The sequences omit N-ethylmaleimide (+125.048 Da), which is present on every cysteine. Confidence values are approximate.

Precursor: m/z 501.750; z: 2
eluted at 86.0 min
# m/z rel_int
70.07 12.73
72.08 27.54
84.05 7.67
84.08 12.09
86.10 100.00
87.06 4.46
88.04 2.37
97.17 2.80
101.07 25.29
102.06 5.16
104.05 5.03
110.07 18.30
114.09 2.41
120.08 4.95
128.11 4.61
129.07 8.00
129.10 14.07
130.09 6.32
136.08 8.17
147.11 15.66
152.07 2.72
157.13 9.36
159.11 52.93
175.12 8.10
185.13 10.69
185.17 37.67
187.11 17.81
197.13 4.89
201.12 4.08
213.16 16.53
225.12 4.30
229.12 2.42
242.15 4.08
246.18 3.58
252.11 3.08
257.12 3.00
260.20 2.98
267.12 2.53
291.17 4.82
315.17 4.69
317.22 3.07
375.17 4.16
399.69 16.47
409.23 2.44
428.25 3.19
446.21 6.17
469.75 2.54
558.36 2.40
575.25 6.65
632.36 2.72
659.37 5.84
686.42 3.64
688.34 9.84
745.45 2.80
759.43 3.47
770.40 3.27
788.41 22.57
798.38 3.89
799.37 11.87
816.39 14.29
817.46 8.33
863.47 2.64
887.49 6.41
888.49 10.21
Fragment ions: y1+ 147.11, y2+ 375.17, y3+ 446.21, y4+ 575.25, y5+ 688.34, y6+ 816.39, b2+ 187.11, b3+ 315.17, b4+ 428.25, y1-H2O+ 129.10, y1-NH3+ 130.09, y6-H2O+ 798.38, y6-NH3+ 799.37, y6-H2O++ 399.69, a2+ 159.11, int. QL 242.15, imm. V 72.08, imm. E-H2O 84.05, imm. K-NH3 84.08, imm. L/I 86.10, imm. Q 101.07, imm. E 102.06
Sequence: SVQLEACK, high
Modified residues: only the fixed ones | Elemental formula: C42H71N11O15S | Bond coverage: 6 of 7 | Precursor neutral mass: 1001.485 Da | Stretches of unproven order: S1-V2
Probable co-eluting peptide: IAMQQAIVK, 2+, precursor 501.29. Ions: b2+ 185.13, y2+ 246.18, y5+ 558.36, y6+ 686.42, y7+ 817.46, y8+ 888.49

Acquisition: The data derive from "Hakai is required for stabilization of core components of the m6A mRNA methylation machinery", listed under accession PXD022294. The sample was taken from Drosophila melanogaster. The sample: strain: S2R+; material: cells; genotype: control knockdown (lacZ dsRNA). For digestion, trypsin was used. How were the spectra acquired? On Q Exactive Plus, using HCD.